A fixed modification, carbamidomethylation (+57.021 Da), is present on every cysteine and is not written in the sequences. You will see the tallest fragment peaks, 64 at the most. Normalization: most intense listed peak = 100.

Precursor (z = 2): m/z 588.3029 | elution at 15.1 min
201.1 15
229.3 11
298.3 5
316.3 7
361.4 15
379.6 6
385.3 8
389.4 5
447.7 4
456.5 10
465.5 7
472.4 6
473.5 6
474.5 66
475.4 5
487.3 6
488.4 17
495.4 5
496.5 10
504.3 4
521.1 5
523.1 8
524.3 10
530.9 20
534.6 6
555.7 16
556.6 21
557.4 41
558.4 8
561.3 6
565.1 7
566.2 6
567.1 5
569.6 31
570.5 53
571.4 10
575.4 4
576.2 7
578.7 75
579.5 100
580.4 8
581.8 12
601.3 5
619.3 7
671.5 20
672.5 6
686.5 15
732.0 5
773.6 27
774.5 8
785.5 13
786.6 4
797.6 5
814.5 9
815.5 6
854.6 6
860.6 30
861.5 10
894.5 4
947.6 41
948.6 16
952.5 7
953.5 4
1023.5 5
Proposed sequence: DLSSSEPVHAK(+6)
Est. probability: 0.99
Formula: C43[13C]6H80N14O19
Calculated mass: 1174.5925 Da
Error: -1.1 ppm
Share of listed intensity explained: 52%
Backbone bonds with an ion: 9 of 10
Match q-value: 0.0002
Neutral mass: 1174.591 Da
Peak labels:
201.1 → a2+
229.3 → b2+
298.3 → b3-H2O+
316.3 → b3+
361.4 → y3+
385.3 → b4-H2O+
472.4 → b5-H2O+
474.5 → y9++
530.9 → y10++
557.4 → y5+
558.4 → y5+ isotope
579.5 → precursor-H2O++
601.3 → b6-H2O+
619.3 → b6+
686.5 → y6+
773.6 → y7+
774.5 → y7+ isotope
797.6 → b8-H2O+
860.6 → y8+
861.5 → y8+ isotope
947.6 → y9+
948.6 → y9+ isotope
952.5 → b9+
953.5 → b9+ isotope
1023.5 → b10+

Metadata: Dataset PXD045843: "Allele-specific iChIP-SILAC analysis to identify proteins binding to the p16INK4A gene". Species sampled: Homo sapiens. Sample conditions: strain: HCT116; material: cells; treatment: anti-FLAG immunoprecipitation (iChIP of p16INK4A locus). Protease used: trypsin. Mass spectrometer LTQ Orbitrap Velos, fragmentation CID. Expect fragment mass errors of up to 0.5 m/z.